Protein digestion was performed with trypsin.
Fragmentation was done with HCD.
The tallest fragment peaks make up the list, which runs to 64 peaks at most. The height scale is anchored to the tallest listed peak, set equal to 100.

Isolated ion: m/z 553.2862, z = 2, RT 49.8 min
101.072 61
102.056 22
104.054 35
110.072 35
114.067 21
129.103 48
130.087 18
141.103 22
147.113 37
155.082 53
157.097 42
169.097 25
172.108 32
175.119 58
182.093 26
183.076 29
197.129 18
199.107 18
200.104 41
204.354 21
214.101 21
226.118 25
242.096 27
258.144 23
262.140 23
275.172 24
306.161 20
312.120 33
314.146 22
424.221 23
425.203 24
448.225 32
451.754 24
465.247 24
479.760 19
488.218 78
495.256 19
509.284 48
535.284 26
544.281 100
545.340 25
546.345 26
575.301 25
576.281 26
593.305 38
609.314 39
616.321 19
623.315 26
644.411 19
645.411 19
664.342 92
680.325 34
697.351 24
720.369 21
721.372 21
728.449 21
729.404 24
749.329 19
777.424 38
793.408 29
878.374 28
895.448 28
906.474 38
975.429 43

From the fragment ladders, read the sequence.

Precursor m/z 553.2862, charge 2+, neutral mass 1104.558 Da.

The y ladder begins at 19.018 (water plus a proton) and is read from the C-terminus:
y1 147.113: +128.095 = K
y2 275.172: +128.059 = Q
y3 465.247: +190.075 = W(+3.99)
y4 593.305: +128.058 = Q
y5 664.342: +71.037 = A
y6 777.424: +113.082 = L/I
y7 906.474: +129.050 = E
From the end of the y ladder to the whole peptide (MH+): 199.09 = a gap that could be A + Q

What the steps support is (199.09 Da)ELAQW(+3.99)QK; they leave the rest open. L stands for leucine or isoleucine, which have the same mass.

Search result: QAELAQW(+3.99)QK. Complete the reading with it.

199.09: QA, 199.096 by calculation
Peptide mass: 1104.556 Da (calculated).

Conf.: 0.90
What each peak is: 101.072 -> a1; 102.056 -> imm E; 129.103 -> y1-H2O; 130.087 -> y1-NH3; 147.113 -> y1; 172.108 -> a2; 182.093 -> b2-H2O; 183.076 -> b2-NH3; 200.104 -> b2; 258.144 -> y2-NH3; 275.172 -> y2; 312.120 -> b3-NH3; 424.221 -> b4-H2O; 425.203 -> b4-NH3; 448.225 -> y3-NH3; 465.247 -> y3; 495.256 -> b5-H2O; 544.281 -> parent-H2O(2+); 576.281 -> y4-NH3; 593.305 -> y4; 623.315 -> b6-H2O; 664.342 -> y5; 777.424 -> y6; 906.474 -> y7